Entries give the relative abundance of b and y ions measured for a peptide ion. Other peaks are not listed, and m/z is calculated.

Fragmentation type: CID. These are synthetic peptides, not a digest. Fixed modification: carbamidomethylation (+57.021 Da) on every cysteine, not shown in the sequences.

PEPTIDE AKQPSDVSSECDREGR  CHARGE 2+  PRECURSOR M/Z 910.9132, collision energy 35
328.198 210 b3
361.183 230 y3
517.284 589 y4
595.261 10 b11^2
597.762 420 y10^2
627.310 599 b6
655.276 60 y11^2
698.792 80 y12^2
726.378 90 b7
747.318 869 y13^2
792.342 100 y6
795.347 20 b14^2
811.347 170 y14^2
813.410 80 b8
875.395 60 y15^2
921.384 30 y7
1008.416 40 y8
1029.485 140 b10
1095.448 50 y9
1189.515 20 b11
1194.517 939 y10
1304.542 999 b12
1309.544 20 y11
1460.643 170 b13
1493.629 150 y13
1589.686 240 b14
1646.708 70 b15

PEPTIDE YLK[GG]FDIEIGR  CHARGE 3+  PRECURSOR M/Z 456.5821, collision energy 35
173.116 40 y3^2
175.119 70 y1
232.140 330 y2
237.637 40 y4^2
260.150 70 b3^2
277.155 240 b2
294.179 270 y5^2
333.684 20 b4^2
345.224 879 y3
351.693 50 y6^2
391.198 210 b5^2
425.227 200 y7^2
447.740 799 b6^2
474.267 959 y4
512.261 420 b7^2
519.293 110 b3
546.296 999 y8^2
568.803 160 b8^2
587.351 150 y5
597.314 20 b9^2
602.838 130 y9^2
666.361 50 b4
702.378 30 y6
781.388 250 b5
894.472 90 b6
1023.515 50 b7

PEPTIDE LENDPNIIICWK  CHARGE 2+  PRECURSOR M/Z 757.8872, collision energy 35
243.134 80 b2
333.192 60 y2
357.177 30 b3
472.204 300 b4
473.763 10 y7^2
493.223 470 y3
522.289 160 y8^2
569.257 20 b5
606.307 659 y4
636.824 200 y10^2
683.299 50 b6
701.345 70 y11^2
719.391 709 y5
796.384 310 b7
832.475 160 y6
909.468 220 b8
946.518 70 y7
1022.552 300 b9
1043.571 999 y8
1158.598 130 y9
1182.582 60 b10
1272.641 300 y10
1368.662 80 b11